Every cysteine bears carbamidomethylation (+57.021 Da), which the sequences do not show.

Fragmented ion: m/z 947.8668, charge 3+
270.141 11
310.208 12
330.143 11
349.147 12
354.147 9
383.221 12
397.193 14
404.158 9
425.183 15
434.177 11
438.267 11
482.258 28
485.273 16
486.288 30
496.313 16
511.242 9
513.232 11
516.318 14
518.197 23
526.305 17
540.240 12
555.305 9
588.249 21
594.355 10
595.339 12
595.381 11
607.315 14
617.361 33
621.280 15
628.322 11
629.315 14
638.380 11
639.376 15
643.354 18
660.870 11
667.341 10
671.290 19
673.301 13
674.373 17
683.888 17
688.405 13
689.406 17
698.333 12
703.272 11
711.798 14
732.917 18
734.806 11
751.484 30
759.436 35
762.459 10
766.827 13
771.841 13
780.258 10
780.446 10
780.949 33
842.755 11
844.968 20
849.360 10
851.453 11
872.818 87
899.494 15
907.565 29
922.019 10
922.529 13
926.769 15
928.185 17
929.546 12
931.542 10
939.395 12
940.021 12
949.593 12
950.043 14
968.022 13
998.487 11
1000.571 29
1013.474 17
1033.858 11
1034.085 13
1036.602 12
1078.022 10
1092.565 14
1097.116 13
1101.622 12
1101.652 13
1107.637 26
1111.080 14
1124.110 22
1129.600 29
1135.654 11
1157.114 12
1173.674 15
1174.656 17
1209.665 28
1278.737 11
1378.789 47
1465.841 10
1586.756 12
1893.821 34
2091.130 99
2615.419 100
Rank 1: RILPTAVGVPMELSLYTAAVAAASVNVK, probability 0.90
Modifications: none
Calculated mass: 2840.5834 Da
Matched intensity: 23%
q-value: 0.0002
Precursor neutral mass: 2840.579 Da
Order not shown by the fragments: R1-V7, G8-V9, P10-M11, E12-L13, L15-Y16, A19-V20, A23-K28
Peak identities: 617.361 y6, 688.405 y7, 689.406 b13++, 732.917 b14++, 751.484 b7, 759.436 y8, 780.446 b15-H2O++, 780.949 b15-NH3++, 844.968 y17-H2O++, 907.565 b9, 929.546 y10, 968.022 y19++, 1000.571 y11, 1101.622 y12, 1135.654 b11, 2091.130 y21

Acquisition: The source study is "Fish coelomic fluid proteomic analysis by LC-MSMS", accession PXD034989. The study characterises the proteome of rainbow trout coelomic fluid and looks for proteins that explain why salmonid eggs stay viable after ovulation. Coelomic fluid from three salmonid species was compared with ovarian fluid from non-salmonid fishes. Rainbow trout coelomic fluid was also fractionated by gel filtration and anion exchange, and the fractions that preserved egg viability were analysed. Cleavage enzyme: trypsin. Acquired on timsTOF Pro.